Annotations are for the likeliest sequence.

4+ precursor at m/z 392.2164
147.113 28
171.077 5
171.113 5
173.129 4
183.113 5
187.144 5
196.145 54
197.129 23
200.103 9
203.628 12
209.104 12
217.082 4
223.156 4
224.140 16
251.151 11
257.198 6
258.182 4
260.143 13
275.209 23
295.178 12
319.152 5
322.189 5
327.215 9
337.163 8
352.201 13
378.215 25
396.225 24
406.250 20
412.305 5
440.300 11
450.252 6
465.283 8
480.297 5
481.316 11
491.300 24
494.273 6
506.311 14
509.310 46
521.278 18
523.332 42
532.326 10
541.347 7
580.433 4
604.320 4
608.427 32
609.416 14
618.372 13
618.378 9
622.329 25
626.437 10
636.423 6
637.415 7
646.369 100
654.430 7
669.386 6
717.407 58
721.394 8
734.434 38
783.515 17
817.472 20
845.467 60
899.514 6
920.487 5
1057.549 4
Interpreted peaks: 147.113 [y1], 197.129 [int T(-h2o)L], 200.103 [int AQ], 203.628 [y3(2+)], 209.104 [int HA], 217.082 [int TD], 223.156 [int LH-CO], 224.140 [b2-H2O], 251.151 [int LH], 257.198 [y2-H2O], 258.182 [y2-NH3], 260.143 [int MK], 275.209 [y2], 295.178 [b3-H2O], 322.189 [int LHA], 337.163 [int HAQ], 378.215 [b4-H2O], 396.225 [b4], 406.250 [y3], 481.316 [a5], 491.300 [b5-H2O], 509.310 [b5], 521.278 [y4], 604.320 [y5-H2O], 618.372 [a6], 622.329 [y5], 646.369 [b6], 717.407 [b7], 721.394 [y6], 817.472 [a8], 845.467 [b8], 920.487 [y8], 1057.549 [y9]
Putative IDs:
1. QIAT(-h2o)LHAQVTDMKK - strong, 85%
Mods: dehydration on T4
Molecular formula: C68H116N20O20S
Precursor error: -1.9 ppm
Matched intensity: 64%
Bonds covered: 10 of 13
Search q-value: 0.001
Neutral mass: 1564.836 Da
Residues whose order the peaks leave open: Q1-T4

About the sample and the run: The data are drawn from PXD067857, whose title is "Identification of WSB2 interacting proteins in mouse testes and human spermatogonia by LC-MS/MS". The study covers Homo sapiens and Mus musculus. Conditions of this sample: material: testis lysate; treatment: anti-WSB2 pull-down. The proteins had been digested by trypsin. Mass spectrometer: Orbitrap Fusion Lumos. Charge deconvolution was applied to those fragments whose charge was readable.